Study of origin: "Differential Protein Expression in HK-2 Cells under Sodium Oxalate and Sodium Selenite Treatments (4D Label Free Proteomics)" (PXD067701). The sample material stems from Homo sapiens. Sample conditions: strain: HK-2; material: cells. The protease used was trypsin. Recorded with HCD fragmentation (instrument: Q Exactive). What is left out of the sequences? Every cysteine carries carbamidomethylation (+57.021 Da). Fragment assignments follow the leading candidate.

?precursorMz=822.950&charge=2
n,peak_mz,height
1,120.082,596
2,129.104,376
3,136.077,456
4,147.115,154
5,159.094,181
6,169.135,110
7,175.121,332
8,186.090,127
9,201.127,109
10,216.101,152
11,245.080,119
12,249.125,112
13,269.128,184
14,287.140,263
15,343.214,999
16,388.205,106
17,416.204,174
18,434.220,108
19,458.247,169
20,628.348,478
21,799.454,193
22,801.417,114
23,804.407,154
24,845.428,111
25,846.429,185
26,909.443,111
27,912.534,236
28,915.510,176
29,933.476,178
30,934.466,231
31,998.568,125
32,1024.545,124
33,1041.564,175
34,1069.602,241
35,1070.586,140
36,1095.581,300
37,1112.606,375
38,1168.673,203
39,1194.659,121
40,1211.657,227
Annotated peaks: 175.121 -> y1+ +R, 343.214 -> y3+ +PA, 458.247 -> y4+ +D, 628.348 -> y6+ +GL, 799.454 -> y7+ +K[Carbamyl], 912.534 -> y8+ +L, 1041.564 -> y9+ +E, 1112.606 -> y10+ +A, 1211.657 -> y11+ +V, 186.090 -> b2+ +AN, 287.140 -> b3+ +T, 846.429 -> b8+, 1024.545 -> y9-NH3+, 1095.581 -> y10-NH3+, 1194.659 -> y11-NH3+, 269.128 -> b3-H2O+, 416.204 -> b4-H2O+, 216.101 -> int. NT, 249.125 -> int. TF, 120.082 -> immonium F
Top candidate: ANTFVAELK[Carbamyl]GLDPAR
ID confidence: fairly confident
Also possible: none
Modifications: carbamylation on K9
Monoisotopic mass: 1643.8631 Da
Share of listed intensity explained: 61%
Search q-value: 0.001
Source protein: Malate dehydrogenase, mitochondrial (MDH2, P40926)
Protein positions: 177-191
Species: Homo sapiens
Neutral mass: 1643.885 Da
Order taken from the database: A1-N2, G10-L11, P13-A14